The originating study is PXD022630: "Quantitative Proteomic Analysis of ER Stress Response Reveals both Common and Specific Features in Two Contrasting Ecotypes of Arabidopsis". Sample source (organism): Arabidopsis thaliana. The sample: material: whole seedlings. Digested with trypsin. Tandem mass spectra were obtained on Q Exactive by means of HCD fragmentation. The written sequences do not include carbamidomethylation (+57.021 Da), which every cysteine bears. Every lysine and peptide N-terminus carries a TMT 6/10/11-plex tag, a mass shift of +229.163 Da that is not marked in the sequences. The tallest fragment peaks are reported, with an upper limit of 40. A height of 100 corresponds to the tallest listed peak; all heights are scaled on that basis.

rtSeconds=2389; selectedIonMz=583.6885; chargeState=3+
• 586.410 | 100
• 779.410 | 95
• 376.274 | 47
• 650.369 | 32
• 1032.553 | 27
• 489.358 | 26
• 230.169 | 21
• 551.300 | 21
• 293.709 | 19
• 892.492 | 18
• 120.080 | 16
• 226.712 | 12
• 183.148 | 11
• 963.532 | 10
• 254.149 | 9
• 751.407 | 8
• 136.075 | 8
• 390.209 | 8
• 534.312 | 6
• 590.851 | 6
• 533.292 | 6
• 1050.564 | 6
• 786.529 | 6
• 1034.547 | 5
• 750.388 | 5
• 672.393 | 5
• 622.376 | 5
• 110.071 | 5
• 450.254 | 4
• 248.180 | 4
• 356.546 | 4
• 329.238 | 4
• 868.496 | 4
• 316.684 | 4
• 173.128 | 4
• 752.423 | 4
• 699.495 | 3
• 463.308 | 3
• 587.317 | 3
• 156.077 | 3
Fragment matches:
376.27 → y1+
489.36 → y2+
586.41 → y3+
293.71 → y3++
699.50 → y4+
786.53 → y5+
450.25 → b2+
551.30 → b3+
650.37 → b4+
779.41 → b5+
892.49 → b6+
963.53 → b7+
1050.56 → b8+
533.29 → b3-H2O+
1032.55 → b8-H2O+
622.38 → a4+
751.41 → a5+
136.08 → imm. Y
230.17 → cleaved tag
752.42 → a5+ iso1
Call: GYTVELASLPLK
Match probability: 99%
Modified residues: only the fixed ones | Intensity explained: 79% | Precursor neutral mass: 1748.044 Da